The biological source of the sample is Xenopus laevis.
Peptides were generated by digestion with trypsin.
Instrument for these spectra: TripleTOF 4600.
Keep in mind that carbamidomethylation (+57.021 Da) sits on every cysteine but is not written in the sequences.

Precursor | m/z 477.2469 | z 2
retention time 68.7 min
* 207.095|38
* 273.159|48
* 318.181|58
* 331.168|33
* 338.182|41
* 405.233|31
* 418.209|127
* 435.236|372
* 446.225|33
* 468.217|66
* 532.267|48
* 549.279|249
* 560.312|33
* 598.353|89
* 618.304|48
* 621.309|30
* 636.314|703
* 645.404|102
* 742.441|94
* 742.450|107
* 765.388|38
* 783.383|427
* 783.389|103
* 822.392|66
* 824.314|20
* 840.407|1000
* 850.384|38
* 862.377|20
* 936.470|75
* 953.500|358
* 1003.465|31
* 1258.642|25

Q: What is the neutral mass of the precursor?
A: 952.479 Da [(m/z − 1.00728) × 2].

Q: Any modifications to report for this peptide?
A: None to report.

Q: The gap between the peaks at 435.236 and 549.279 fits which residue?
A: With a residue mass of 114.043, asparagine (N) matches the gap of 114.043.

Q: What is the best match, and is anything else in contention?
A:
- LGFSNPYR: near certain

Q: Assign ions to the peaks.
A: b(3) = 318.181, y(2) = 338.182, y(3)-NH3 = 418.209, y(3) = 435.236, y(4) = 549.279, y(5)-H2O = 618.304, y(5) = 636.314, y(6) = 783.383, y(7)-H2O = 822.392, y(7) = 840.407

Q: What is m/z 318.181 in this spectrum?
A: It is b(3) at m/z 318.181: the first 3 residues (LGF), charge 1+.

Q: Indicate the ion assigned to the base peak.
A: The identity of the m/z 840.407 peak is y(7): the last 7 residues (GFSNPYR), charge 1+.

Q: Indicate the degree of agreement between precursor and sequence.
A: By calculation the m/z is 477.2456, which means an error of +2.7 ppm.

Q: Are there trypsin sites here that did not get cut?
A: No, none.